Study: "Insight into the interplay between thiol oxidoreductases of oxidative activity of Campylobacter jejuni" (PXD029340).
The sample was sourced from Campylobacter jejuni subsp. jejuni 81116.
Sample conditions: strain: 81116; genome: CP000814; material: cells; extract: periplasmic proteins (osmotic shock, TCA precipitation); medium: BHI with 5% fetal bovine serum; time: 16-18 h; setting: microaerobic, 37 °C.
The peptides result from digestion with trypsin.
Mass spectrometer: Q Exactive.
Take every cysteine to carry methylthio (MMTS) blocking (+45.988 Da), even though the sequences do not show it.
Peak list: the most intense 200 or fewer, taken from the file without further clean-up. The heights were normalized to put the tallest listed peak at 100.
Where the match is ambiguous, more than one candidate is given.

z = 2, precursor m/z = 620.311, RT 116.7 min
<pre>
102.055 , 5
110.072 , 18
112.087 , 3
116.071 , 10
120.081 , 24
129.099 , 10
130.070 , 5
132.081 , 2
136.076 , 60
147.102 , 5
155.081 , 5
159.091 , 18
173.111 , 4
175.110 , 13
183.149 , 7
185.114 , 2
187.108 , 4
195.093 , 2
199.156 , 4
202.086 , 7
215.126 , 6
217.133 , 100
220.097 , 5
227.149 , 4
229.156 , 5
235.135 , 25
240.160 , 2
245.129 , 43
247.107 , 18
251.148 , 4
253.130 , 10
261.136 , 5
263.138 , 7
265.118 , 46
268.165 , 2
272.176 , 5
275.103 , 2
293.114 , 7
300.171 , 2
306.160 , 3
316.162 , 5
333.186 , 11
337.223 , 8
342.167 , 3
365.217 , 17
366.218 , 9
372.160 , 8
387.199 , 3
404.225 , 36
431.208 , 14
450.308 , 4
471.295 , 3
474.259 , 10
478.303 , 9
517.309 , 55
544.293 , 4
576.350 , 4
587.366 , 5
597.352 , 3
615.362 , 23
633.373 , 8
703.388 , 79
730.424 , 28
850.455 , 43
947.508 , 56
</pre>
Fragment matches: 102.055 (a(1)); 112.087 (imm(R-NH3)); 120.081 (imm(F)); 136.076 (imm(Y)); 159.091 (imm(W)); 217.133 (internal PF-CO); 245.129 (internal PF); 265.118 (a(2)); 272.176 (internal WL-CO); 275.103 (b(2)-H2O); 293.114 (b(2)); 300.171 (internal WL); 316.162 (y(3)-NH3); 333.186 (y(3)); 387.199 (y(4)-NH3); 404.225 (y(4)); 431.208 (internal PFW); 474.259 (y(8)^2+); 517.309 (y(5)); 544.293 (internal PFWL); 703.388 (y(6)); 850.455 (y(7)); 947.508 (y(8))
Top hit: EYPFWLATGR (confidence 99%)
PTMs: none
Molecular formula: C60H82N14O15
Share of listed intensity explained: 66%
Cleavages seen: 6 of 9
Protein match: Periplasmic nitrate reductase (napA, A8FLJ3)
Organism: Campylobacter jejuni
Precursor neutral mass: 1238.607 Da
Order taken from the database: E1-Y2, T8-R10